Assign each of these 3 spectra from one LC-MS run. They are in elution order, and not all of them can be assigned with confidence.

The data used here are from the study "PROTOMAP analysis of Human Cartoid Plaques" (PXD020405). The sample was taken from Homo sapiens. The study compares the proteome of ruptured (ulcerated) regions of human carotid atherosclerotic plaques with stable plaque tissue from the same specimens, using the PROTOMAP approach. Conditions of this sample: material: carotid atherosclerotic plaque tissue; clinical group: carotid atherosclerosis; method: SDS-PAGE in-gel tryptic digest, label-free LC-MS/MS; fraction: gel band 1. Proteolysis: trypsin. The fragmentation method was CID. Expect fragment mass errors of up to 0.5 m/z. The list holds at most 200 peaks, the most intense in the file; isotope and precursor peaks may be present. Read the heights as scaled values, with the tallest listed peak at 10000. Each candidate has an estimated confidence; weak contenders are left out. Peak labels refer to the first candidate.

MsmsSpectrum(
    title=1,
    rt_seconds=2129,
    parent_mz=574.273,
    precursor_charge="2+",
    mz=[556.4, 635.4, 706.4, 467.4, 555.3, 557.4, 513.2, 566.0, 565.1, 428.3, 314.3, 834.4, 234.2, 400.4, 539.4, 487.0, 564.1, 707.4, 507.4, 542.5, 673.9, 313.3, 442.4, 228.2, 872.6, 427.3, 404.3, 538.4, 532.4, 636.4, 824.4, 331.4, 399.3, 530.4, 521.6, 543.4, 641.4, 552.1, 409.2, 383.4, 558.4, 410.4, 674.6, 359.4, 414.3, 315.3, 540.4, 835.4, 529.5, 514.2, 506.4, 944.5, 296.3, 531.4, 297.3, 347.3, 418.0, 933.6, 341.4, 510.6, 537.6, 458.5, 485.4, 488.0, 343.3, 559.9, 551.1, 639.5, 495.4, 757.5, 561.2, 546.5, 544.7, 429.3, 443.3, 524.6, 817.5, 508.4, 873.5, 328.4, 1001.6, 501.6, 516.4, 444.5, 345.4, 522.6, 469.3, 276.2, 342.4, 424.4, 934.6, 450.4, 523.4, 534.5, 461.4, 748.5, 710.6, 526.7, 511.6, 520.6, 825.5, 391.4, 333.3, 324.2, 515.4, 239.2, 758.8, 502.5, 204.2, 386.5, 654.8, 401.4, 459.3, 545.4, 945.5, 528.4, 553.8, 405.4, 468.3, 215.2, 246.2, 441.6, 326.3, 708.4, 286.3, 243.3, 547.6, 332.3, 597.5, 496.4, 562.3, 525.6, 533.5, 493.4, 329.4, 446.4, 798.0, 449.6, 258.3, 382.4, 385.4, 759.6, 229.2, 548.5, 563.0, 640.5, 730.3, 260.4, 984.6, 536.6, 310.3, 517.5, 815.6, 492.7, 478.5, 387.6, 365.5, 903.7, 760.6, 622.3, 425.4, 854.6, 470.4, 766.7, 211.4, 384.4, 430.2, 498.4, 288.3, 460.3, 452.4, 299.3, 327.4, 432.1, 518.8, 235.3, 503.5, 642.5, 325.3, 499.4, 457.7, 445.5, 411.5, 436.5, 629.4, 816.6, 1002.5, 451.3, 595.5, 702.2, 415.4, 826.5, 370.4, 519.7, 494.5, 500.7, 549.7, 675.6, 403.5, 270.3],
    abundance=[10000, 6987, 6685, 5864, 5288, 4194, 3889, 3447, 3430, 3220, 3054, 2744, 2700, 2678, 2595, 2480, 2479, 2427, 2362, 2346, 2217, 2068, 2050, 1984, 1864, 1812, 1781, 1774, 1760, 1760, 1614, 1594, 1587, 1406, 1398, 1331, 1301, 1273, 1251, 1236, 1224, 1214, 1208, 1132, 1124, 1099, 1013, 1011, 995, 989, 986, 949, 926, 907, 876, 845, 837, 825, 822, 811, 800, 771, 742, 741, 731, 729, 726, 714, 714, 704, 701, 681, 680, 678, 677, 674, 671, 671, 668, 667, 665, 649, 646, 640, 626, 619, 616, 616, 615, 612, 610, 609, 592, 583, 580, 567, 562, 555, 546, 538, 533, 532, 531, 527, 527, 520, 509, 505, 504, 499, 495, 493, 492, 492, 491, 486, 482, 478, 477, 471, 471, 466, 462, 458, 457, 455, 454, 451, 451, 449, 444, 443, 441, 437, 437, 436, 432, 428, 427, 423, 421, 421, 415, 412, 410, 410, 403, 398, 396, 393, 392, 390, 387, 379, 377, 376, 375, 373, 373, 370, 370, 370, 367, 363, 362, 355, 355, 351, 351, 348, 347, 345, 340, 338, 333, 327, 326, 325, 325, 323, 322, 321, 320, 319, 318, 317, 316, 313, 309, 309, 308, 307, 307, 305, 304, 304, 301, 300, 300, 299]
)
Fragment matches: 635.4 y6, 706.4 y7, 467.4 y9++, 513.2 b5, 565.1 prec-H2O++, 314.3 b3, 834.4 y8, 707.4 y7 isotope, 507.4 y4, 442.4 b4, 636.4 y6 isotope, 641.4 b7, 414.3 a4, 835.4 y8 isotope, 514.2 b5 isotope, 944.5 b9, 296.3 b3-H2O, 347.3 y3, 418.0 y8++, 933.6 y9, 443.3 b4 isotope, 508.4 y4 isotope, 934.6 y9 isotope, 945.5 b9 isotope, 215.2 b2, 286.3 a3, 642.5 b7 isotope
Plausible peptides: {"VDVQAGAC[Carbamidomethyl]E[Methyl]GK": "90%"}

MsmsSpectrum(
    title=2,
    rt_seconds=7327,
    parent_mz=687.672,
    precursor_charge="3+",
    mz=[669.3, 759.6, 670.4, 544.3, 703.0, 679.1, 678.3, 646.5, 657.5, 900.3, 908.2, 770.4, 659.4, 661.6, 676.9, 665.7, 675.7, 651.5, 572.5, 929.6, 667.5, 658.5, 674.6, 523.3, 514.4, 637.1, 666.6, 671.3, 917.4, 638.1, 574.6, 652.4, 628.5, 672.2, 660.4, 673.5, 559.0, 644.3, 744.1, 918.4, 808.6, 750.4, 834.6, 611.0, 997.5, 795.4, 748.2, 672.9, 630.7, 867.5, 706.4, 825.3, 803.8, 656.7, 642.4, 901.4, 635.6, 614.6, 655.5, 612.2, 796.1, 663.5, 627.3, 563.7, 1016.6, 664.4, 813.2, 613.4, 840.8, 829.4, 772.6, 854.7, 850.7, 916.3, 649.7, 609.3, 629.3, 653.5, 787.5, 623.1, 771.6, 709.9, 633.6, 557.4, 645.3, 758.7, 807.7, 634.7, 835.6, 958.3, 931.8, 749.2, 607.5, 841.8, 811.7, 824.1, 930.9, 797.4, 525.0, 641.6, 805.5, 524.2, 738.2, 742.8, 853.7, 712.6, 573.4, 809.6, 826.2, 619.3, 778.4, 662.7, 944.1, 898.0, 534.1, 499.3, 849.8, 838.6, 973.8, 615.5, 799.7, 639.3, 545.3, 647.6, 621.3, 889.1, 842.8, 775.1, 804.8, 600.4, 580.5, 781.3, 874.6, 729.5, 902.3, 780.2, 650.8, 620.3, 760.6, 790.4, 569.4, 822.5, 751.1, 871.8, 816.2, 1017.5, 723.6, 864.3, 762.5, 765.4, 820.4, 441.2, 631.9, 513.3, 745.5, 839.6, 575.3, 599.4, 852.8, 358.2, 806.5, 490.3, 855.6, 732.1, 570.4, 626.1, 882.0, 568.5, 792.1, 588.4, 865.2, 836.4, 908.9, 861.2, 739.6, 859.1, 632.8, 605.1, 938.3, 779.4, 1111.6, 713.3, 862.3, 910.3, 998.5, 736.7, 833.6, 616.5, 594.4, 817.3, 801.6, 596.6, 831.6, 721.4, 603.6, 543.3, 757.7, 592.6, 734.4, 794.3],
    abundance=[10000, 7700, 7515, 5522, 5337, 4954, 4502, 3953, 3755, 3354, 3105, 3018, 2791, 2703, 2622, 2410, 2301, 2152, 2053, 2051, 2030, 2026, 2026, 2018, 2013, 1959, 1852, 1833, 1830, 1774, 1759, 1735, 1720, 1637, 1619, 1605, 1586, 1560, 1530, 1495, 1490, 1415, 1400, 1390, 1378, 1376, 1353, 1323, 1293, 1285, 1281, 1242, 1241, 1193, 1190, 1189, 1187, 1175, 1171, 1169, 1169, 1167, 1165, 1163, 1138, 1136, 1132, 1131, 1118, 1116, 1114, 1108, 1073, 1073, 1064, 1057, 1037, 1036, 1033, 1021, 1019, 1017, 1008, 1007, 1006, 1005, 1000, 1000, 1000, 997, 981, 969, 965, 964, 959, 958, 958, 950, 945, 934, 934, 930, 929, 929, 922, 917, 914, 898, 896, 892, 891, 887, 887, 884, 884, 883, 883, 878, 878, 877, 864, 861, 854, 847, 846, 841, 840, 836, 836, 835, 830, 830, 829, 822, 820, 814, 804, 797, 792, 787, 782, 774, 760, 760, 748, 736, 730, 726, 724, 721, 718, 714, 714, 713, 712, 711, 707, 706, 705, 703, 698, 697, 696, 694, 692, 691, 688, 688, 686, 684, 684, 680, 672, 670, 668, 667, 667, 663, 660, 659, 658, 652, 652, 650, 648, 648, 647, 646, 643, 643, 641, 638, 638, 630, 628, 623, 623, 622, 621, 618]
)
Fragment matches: 759.6 b13++, 544.3 y5, 703.0 b12++, 646.5 b11++, 657.5 y6, 900.3 y16++, 770.4 y7, 929.6 b16++, 658.5 y6 isotope, 917.4 y8, 997.5 b9, 545.3 y5 isotope, 998.5 b9 isotope
Plausible peptides: {"M[Oxidation]DYKGDATVFFILPN[Deamidated]QGK": "55%", "M[Oxidation]DYKGDATVFFILPNQ[Deamidated]GK": "30%", "other": "15%"}
Positional isomers that this scan does not fully resolve.

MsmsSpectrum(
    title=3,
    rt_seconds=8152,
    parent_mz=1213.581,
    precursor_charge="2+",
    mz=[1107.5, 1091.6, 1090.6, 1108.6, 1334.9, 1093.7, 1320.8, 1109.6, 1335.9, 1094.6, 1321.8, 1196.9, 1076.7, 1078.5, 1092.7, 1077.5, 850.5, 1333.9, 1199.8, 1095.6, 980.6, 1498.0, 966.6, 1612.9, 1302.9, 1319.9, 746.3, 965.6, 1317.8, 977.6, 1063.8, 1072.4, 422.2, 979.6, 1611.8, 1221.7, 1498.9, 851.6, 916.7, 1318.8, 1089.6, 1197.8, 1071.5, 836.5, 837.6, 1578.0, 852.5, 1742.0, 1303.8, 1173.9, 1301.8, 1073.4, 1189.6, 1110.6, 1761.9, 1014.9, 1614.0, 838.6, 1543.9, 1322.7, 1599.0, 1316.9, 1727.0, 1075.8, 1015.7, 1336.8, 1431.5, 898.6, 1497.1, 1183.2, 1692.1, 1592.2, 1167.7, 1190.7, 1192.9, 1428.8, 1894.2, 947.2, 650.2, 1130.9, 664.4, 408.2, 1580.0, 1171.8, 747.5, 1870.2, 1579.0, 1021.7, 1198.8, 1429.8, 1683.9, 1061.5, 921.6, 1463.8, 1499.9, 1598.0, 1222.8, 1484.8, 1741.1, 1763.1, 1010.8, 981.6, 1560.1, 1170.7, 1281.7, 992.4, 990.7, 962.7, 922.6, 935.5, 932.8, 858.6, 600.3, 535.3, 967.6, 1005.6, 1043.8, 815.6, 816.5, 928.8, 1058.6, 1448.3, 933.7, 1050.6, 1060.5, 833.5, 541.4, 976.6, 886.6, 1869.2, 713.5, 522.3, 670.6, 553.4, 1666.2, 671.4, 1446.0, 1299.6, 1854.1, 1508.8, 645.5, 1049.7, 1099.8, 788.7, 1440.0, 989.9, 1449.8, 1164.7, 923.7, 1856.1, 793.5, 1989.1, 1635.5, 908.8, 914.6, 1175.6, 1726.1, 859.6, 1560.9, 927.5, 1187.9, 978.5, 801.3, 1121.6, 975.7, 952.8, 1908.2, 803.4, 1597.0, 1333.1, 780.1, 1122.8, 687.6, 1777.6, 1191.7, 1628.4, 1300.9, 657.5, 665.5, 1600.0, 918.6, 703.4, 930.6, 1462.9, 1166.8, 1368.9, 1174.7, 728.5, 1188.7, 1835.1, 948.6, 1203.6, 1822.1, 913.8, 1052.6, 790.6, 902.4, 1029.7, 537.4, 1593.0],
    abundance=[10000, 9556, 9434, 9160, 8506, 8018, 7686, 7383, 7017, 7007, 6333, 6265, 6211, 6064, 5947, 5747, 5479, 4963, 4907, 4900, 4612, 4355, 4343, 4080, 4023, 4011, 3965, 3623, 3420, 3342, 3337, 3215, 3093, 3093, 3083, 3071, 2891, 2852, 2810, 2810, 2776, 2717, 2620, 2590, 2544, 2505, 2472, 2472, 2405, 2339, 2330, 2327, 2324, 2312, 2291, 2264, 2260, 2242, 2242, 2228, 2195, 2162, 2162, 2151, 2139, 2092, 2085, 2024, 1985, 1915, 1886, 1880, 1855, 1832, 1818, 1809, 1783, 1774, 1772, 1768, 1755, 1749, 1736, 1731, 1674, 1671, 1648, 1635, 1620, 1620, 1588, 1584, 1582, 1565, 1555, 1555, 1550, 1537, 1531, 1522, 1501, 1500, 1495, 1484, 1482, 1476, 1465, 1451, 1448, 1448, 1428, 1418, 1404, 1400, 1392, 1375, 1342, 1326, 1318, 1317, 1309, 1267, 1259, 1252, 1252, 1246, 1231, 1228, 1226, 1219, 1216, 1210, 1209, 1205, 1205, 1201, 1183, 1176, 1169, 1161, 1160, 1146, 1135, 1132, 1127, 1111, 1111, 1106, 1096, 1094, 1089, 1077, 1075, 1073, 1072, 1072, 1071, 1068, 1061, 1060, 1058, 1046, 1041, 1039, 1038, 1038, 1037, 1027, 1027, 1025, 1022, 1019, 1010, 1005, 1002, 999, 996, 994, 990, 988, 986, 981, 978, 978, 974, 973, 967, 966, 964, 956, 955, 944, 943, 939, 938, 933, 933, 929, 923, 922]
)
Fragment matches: 1107.5 y9, 1093.7 b9, 1094.6 b9 isotope, 1076.7 b9-NH3, 850.5 y7, 1333.9 y11, 1319.9 b11, 422.2 y3, 979.6 y8, 851.6 y7 isotope, 1301.8 b11-H2O, 664.4 y5, 535.3 y4, 541.4 b5-H2O, 670.6 b6-NH3, 793.5 y6, 687.6 b6, 665.5 y5 isotope, 930.6 b8
Plausible peptides: {"VSVLC[Carbamidomethyl]QENYLIQEGEEITC[Propionamide]K": "25%", "other": "75%"}